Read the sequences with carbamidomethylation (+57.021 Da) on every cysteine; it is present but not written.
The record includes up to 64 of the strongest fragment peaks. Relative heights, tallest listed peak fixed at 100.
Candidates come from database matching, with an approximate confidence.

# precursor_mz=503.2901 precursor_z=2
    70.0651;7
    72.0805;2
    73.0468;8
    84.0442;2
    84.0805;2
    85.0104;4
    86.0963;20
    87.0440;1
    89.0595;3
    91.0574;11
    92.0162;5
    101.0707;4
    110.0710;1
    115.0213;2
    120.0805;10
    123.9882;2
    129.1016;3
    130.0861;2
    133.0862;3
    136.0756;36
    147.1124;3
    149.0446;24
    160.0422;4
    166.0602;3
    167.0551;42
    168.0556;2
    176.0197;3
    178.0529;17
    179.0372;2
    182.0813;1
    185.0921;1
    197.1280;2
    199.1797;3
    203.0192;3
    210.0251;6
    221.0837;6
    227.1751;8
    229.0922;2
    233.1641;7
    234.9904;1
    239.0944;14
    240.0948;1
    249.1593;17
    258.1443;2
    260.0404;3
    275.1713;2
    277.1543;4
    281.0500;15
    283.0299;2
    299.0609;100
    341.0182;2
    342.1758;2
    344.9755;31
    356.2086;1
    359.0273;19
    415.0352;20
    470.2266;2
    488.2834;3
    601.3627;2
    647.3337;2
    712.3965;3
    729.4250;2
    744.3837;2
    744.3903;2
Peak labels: Q-NH3 immonium 84.0442; K-NH3 immonium 84.0805; L/I immonium 86.0963; Q immonium 101.0707; y1-H2O 129.1016; y1-NH3 130.0861; Y immonium 136.0756; y1 147.1124; a2 249.1593; b2 277.1543; y4 488.2834; y5 601.3627; y6-NH3 712.3965; y6 729.4250
Candidates, best first:
1) YLQINNLK - 0.60

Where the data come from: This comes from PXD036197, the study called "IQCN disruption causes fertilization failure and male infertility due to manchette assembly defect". The biological source of the sample is Mus musculus. Conditions of this sample: strain: C57BL/6J; material: testis; time: 8 weeks of age; extract: calmodulin immunoprecipitation eluate. The proteins underwent trypsin digestion. Acquired on Q Exactive HF. Multiply charged fragments may be listed at their singly charged m/z, since the data were charge-deconvoluted.